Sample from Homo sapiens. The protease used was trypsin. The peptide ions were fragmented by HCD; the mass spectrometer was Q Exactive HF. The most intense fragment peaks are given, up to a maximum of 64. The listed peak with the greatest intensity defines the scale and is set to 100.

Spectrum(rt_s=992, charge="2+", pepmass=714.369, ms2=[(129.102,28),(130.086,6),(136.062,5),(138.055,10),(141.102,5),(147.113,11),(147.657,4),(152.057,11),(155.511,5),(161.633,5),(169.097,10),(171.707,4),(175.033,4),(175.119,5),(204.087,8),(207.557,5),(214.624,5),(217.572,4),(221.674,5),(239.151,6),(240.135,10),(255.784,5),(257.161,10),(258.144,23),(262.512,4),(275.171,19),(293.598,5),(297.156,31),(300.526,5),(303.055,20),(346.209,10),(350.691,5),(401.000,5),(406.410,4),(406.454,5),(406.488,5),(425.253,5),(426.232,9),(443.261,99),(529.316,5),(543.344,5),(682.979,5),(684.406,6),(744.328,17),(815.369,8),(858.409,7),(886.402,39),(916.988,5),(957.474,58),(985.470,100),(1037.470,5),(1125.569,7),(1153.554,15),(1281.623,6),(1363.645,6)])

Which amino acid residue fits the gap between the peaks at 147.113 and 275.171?
The step is 128.058; glutamine (Q) has residue mass 128.059 and matches it.

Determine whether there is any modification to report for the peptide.
No reportable modification.

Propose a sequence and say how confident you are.
TGGRGAEDAAVPAQK
Confidence: 99%

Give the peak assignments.
  147.113 y1 +K
  275.171 y2 +Q
  346.209 y3 +A
  443.261 y4 +P
  684.406 y7 +AAV
  744.328 b8
  815.369 b9 +A
  886.402 b10 +A
  985.470 b11 +V
  1153.554 b13 +PA
  1281.623 b14 +Q
  129.102 y1-H2O
  130.086 y1-NH3
  257.161 y2-H2O
  258.144 y2-NH3
  425.253 y4-H2O
  426.232 y4-NH3
  858.409 a10
  957.474 a11
  1125.569 a13
  141.102 internal PA-CO
  169.097 internal PA
  297.156 internal PAQ

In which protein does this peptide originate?
von Willebrand factor A domain-containing protein 2 (VWA2, Q5GFL6), residues 640 to 654.